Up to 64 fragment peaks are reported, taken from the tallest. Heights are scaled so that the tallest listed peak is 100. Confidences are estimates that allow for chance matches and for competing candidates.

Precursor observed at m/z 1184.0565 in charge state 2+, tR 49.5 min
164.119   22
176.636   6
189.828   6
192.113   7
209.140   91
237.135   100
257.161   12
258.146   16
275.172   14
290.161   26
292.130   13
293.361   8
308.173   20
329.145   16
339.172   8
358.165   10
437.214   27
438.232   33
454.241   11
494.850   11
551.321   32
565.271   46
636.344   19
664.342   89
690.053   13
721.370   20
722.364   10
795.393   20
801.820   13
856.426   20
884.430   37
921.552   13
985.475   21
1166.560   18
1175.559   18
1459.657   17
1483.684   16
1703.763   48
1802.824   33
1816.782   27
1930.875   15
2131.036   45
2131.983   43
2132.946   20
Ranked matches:
1) HVAEQVGYTTDEELEDLYQK [firm]
Mass error: +3.0 ppm; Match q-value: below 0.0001; Precursor neutral mass: 2366.098 Da; Order not fixed by the main ion series: H1-V2, T10-D11, E15-D16, Q19-K20
Interpreted peaks:
275.17 → y2 +QK
438.23 → y3 +Y
551.32 → y4 +L
795.39 → y6 +ED
1166.56 → y9 +EEL
1483.68 → y12 +TTD
1703.76 → y14 +GY
1802.82 → y15 +V
1930.88 → y16 +Q
237.14 → b2 +HV
308.17 → b3 +A
437.21 → b4 +E
565.27 → b5 +Q
664.34 → b6 +V
721.37 → b7 +G
884.43 → b8 +Y
985.48 → b9 +T
1459.66 → b13
1816.78 → b16 +LED
257.16 → y2-H2O
258.15 → y2-NH3
290.16 → b3-H2O
209.14 → a2
636.34 → a6
1175.56 → precursor-NH3(2+)
292.13 → internal YQ
329.15 → internal AEQ

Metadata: enzyme=trypsin. The technique used to fragment the peptides was HCD.